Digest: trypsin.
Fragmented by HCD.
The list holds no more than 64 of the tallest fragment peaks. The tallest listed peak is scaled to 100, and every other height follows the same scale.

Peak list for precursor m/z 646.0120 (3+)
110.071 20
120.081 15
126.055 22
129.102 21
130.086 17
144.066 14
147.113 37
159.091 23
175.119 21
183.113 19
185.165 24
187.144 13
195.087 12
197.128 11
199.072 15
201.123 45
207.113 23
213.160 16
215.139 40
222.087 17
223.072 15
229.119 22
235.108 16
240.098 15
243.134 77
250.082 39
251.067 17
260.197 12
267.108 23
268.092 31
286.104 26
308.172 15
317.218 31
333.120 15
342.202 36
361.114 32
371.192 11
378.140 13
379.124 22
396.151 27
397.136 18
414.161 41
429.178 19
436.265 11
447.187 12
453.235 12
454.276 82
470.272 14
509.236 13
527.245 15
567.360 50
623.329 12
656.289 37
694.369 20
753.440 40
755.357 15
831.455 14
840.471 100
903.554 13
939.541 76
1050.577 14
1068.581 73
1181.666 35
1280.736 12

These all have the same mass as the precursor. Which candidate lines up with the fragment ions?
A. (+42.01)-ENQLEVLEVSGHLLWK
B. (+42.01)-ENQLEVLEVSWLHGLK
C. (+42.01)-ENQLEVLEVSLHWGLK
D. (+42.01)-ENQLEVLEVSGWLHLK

B fits best. b and y ions matched to peaks: 13 for A, 17 for B, 15 for C and 14 for D.

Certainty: confident
Ion assignments: y1+ 147.113, y2+ 260.197, y3+ 317.218, y4+ 454.276, y5+ 567.360, y6+ 753.440, y7+ 840.471, y8+ 939.541, y8++ 470.272, y9+ 1068.581, y10+ 1181.666, y11+ 1280.736, b2+ 286.104, b3+ 414.161, b4+ 527.245, b5+ 656.289, b6+ 755.357, y1-H2O+ 129.102, y1-NH3+ 130.086, y4-H2O+ 436.265, y9-H2O+ 1050.577, b2-H2O+ 268.092, b3-H2O+ 396.151, b3-NH3+ 397.136, b4-H2O+ 509.236, a1+ 144.066, int(VL-CO) 185.165, int(HG) 195.087, int(EV-CO) 201.123, int(VL) 213.160, int(LE-CO) 215.139, int(EV) 229.119, int(LE) 243.134, int(LHG) 308.172, int(LEV) 342.202, int(QLE) 371.192, imm. H 110.071, imm. W 159.091